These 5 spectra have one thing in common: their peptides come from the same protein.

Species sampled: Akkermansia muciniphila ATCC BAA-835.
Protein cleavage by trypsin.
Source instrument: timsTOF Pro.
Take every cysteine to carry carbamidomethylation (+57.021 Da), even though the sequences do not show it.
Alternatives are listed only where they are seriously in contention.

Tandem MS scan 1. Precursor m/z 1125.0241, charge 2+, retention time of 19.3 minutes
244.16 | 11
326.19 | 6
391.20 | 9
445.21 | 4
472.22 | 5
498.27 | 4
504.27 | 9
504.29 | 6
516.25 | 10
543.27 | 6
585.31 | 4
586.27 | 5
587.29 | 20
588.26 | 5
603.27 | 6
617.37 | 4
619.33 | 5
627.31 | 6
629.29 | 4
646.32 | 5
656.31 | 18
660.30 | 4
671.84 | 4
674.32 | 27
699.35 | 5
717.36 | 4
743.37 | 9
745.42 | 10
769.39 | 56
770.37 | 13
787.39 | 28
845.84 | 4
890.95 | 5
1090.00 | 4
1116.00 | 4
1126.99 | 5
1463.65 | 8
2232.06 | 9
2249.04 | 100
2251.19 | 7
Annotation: prec+ (2249.04), b8-H2O+ (769.39), b8+ (787.39), b7+ (674.32), b6+ (587.29), b7-H2O+ (656.31), y2+ (244.16), b5+ (516.25), y7+ (745.42), y3+ (391.20), y4+ (504.29), a7+ (646.32), prec-H2O++ (1116.00), b4+ (445.21), y5+ (617.37)
Peptide: AMLEAASLPQDM[Oxidation]DDAGLLM[Oxidation]PK
Posterior probability: 0.99

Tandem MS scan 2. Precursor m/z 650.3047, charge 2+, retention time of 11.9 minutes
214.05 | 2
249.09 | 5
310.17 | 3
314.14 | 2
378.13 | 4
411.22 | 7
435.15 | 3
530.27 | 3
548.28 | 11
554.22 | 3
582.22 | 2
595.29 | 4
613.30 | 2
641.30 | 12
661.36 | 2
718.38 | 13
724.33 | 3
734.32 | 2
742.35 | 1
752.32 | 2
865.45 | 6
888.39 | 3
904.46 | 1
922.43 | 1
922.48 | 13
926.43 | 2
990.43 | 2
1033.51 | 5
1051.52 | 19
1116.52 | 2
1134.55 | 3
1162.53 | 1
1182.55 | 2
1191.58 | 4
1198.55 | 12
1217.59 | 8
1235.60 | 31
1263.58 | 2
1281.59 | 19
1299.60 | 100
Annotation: prec+ (1299.60), y9+ (1051.52), y6+ (718.38), y8+ (922.48), y10+ (1198.55), prec-H2O++ (641.30), y4+ (548.28), y3+ (411.22), y7+ (865.45), b2+ (249.09), y9-H2O+ (1033.51), b3+ (378.13), y10-CH4SO+ (1134.55), b4+ (435.15), a7+ (724.33), y2+ (310.17), a5+ (554.22), y4-H2O+ (530.27), b7+ (752.32), b5+ (582.22), b9-CH4SO+ (926.43), b7-H2O+ (734.32), y5+ (661.36), b9+ (990.43), b3-CH4SO+ (314.14), y8-H2O+ (904.46)
Peptide: TM[Oxidation]EGFGIHTYK
Posterior probability: 0.99

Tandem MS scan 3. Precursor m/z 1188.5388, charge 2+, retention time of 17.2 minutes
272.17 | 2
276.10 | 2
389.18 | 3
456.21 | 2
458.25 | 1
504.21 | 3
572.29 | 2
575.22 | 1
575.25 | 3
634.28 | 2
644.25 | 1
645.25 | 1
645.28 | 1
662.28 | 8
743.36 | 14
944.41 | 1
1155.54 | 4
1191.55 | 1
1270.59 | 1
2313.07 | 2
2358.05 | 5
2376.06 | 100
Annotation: prec+ (2376.06), y6+ (743.36), b6+ (662.28), b5+ (575.25), b3+ (389.18), b4+ (504.21), b2+ (276.10), y4+ (572.29), y2+ (272.17), a6+ (634.28), b6-NH3+ (645.25), y3+ (458.25), b9+ (944.41)
Peptide: M[Oxidation]QIDASPANYDPNSIGNNWPR
Posterior probability: 0.99

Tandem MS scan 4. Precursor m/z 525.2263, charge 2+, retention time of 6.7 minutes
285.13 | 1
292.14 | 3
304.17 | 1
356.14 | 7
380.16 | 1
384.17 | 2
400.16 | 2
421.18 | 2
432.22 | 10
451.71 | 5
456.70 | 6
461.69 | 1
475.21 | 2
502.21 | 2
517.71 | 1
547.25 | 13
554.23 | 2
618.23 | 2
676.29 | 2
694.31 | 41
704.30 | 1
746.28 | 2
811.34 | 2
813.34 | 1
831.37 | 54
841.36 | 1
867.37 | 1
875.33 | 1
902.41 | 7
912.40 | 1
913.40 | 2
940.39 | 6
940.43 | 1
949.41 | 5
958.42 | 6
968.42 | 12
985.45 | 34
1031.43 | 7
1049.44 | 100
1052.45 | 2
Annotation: prec+ (1049.44), y6+ (831.37), y5+ (694.31), y4+ (547.25), y3+ (432.22), y7+ (902.41), b3+ (356.14), y7++ (451.71), b3-CH4SO+ (292.14), b5+ (618.23), HFD internal (400.16), b7-CH4SO+ (811.34), b7+ (875.33), HF internal (285.13)
Peptide: M[Oxidation]AHFDQER
Posterior probability: 0.99

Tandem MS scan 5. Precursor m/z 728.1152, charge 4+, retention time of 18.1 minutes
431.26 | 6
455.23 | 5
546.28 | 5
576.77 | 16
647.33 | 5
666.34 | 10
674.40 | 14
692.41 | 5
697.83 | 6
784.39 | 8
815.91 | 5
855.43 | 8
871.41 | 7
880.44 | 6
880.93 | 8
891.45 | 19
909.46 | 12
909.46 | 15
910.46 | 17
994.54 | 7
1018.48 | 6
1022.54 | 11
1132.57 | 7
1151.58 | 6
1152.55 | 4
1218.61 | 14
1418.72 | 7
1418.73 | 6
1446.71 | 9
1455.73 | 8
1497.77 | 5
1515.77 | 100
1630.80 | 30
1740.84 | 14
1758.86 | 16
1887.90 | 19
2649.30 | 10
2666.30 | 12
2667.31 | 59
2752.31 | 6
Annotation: y14+ (1515.77), y24+ (2667.31), y15+ (1630.80), b8-H2O+ (891.45), y17+ (1887.90), b8+ 13C (910.46), y16+ (1758.86), b8+ (909.46), y11+ (1218.61), y16-H2O+ (1740.84), b6-H2O+ (674.40), b9+ (1022.54), y12++ (666.34), y24-H2O+ (2649.30), y8+ (855.43), b16-H2O++ (880.93), y7+ (784.39), y16-NH3++ (871.41), y4+ (431.26), y9+ (1018.48), b10+ (1151.58), b12++ (697.83), y13+ (1418.73), b8++ (455.23), y15++ (815.91), y5+ (546.28), b6+ (692.41), y14-H2O+ (1497.77), y6+ (647.33)
Peptide: ELPRPVCGLEQDPSLSLYAHTDGNLK
Posterior probability: 0.99

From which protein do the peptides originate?
Catalase (Amuc_2070, B2UPA8).

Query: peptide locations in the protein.
MAHFDQER (112-119), TMEGFGIHTYK (266-276), MQIDASPANYDPNSIGNNWPR (449-469), ELPRPVCGLEQDPSLSLYAHTDGNLK (570-595), AMLEAASLPQDMDDAGLLMPK (701-721).

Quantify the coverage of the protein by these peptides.
87 of 751 residues, which is 12%.